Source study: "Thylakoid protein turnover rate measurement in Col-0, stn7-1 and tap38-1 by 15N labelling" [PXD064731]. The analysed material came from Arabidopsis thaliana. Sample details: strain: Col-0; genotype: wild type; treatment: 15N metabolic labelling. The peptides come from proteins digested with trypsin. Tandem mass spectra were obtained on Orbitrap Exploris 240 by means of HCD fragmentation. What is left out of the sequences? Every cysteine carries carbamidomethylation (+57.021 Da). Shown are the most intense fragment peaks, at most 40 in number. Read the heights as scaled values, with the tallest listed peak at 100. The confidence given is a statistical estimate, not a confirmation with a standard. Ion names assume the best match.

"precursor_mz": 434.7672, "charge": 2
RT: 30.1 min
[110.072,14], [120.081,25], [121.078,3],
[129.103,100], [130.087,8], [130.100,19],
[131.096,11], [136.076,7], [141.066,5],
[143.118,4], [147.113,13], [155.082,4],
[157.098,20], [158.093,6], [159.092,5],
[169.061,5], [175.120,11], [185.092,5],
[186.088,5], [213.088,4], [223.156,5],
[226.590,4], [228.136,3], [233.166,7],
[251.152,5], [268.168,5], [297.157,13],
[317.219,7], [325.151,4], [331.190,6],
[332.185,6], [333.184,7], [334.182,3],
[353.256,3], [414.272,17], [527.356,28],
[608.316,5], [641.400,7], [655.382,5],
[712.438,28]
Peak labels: 129.103 (a2); 130.087 (y1-NH3); 147.113 (y1); 157.098 (b2); 158.093 (internal AN-CO); 186.088 (internal AN); 228.136 (b3); 268.168 (internal PLG); 317.219 (y3); 325.151 (b4-NH3); 527.356 (y5); 641.400 (y6); 712.438 (y7)
Sequence: GVANPLGIK (prob. 99%)
Theoretical neutral mass: 867.5178 Da
Precursor mass error: +2.4 ppm
Backbone bonds with an ion: 5 of 8
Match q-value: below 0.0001
Residues the ladder does not order: G1-V2, P5-L6, G7-I8